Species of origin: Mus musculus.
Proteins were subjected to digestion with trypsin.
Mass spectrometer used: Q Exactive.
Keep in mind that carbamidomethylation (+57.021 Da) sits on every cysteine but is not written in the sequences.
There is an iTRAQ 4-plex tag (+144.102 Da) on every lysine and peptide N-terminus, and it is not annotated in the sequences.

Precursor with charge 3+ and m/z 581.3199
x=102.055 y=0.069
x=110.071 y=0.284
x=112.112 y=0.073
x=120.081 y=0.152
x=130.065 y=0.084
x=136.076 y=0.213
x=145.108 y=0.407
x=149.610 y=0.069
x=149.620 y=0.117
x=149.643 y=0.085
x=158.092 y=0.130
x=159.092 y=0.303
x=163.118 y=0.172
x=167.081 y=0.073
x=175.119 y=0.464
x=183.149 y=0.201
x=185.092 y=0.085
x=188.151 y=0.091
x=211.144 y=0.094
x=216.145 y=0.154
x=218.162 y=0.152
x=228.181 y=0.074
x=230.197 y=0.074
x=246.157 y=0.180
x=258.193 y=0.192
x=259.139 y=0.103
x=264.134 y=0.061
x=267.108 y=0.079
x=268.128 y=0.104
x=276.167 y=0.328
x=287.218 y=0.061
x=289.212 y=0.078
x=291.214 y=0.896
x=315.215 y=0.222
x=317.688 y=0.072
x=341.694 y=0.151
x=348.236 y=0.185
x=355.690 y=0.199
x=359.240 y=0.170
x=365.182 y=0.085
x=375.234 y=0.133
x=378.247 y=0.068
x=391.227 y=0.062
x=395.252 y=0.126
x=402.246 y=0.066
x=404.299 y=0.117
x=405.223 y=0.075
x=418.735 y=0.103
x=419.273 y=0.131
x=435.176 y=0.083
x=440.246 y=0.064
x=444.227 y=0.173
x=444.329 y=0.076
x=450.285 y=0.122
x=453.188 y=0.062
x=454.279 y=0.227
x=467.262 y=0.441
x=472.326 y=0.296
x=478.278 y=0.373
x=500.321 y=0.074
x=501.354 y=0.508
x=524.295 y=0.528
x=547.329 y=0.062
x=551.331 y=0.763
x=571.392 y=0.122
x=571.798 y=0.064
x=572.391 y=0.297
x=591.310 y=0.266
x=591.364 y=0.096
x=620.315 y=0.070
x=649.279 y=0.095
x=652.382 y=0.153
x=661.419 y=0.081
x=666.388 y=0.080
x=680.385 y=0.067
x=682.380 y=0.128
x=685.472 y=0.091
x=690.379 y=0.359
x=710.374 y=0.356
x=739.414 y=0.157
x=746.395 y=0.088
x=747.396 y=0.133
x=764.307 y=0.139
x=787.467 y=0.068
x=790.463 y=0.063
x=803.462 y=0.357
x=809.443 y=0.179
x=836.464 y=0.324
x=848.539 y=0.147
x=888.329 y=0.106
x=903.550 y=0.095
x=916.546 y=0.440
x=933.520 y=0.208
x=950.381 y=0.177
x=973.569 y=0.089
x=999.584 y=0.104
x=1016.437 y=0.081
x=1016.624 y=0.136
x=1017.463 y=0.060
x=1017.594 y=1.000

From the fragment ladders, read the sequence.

Precursor m/z 581.3199, charge 3+, neutral mass 1740.938 Da.

y ladder as read from the C-terminus, with water plus a proton (19.018) as the base:
y1 291.214: +272.196 = K(+144.10)
y2 454.279: +163.065 = Y
y3 551.331: +97.052 = P
y4 652.382: +101.051 = T
y5 739.414: +87.032 = S
y6 836.464: +97.050 = P
y7 933.520: +97.056 = P
The last y ion falls 808.43 short of MH+, which corresponds to a stretch that the mass alone does not identify

Here is the b series, read from the N-terminus and starting from a proton (1.007):
b1 258.193: +257.186 = L/I with the terminal +144.10
b2 395.252: +137.059 = H
b3 524.295: +129.043 = E
b4 710.374: +186.079 = W
b5 809.443: +99.069 = V

Matched to IHEWVPPSTPYK, 1740.944 Da calc. Telling L from I takes more than these masses.

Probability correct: 99%
Matched peaks: 291.214 (y1), 551.331 (y3), 524.295 (b3), 467.262 (y7^2), 145.108 (tag ion), 710.374 (b4), 276.167 (y3^2), 836.464 (y6), 159.092 (Imm-W), 110.071 (Imm-H), 454.279 (y2), 136.076 (Imm-Y), 933.520 (y7), 355.690 (b4^2), 258.193 (b1), 809.443 (b5), 739.414 (y5), 652.382 (y4), 682.380 (a4), 395.252 (b2), 418.735 (y6^2), 435.176 (int. HEW-H2O), 405.223 (b5^2), 230.197 (a1), 317.688 (y4-H2O^2), 102.055 (Imm-E), 453.188 (int. HEW)